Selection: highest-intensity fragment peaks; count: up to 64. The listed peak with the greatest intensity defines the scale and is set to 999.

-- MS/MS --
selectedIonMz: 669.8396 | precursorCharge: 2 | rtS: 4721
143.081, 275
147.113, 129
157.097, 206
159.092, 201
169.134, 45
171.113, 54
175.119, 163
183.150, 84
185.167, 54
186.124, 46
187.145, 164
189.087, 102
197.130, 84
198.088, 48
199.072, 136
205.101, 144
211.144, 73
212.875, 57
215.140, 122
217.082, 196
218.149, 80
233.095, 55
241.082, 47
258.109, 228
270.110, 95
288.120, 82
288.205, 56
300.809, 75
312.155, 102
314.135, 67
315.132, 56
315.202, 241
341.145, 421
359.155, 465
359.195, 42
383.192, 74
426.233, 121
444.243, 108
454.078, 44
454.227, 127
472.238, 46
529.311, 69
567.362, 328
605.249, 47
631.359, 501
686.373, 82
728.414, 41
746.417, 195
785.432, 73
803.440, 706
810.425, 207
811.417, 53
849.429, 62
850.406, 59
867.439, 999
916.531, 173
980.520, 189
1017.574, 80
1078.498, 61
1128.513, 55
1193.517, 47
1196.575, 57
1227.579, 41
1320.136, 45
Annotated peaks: b(2) (143.081) | y(1) (175.119) | b(3) (258.109) | internal ADT-H2O (270.110) | internal ADT (288.120) | y(2) (288.205) | b(4)-H2O (341.145) | b(4) (359.155) | a(5) (444.243) | b(5)-H2O (454.227) | b(5) (472.238) | y(6) (810.425) | y(7)-NH3 (850.406) | y(7) (867.439) | y(8) (980.520) | y(10) (1196.575)
Top hit: AADTIGYPVM[+31.9898]IR (highly likely)
PTMs: dioxidation on M10
Chemical formula: C58H95N15O19S
Calculated monoisotopic mass: 1337.6649 Da
Error: -0.2 ppm
Intensity explained: 39%
Bond coverage: 7 of 11
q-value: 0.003
From protein: Carbamoyl-phosphate synthase [ammonia], mitochondrial (Cps1, P07756)
Location: 576-587
Organism: Rattus norvegicus

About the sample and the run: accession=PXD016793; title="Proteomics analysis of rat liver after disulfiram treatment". Source species: Rattus norvegicus. Conditions of this sample: strain: Sprague-Dawley; material: liver; treatment: disulfiram; dose: 100 mg/kg body weight; medium: standard diet; time: 12 weeks. The digesting enzyme was trypsin. Mass spectrometer Q Exactive, fragmentation HCD.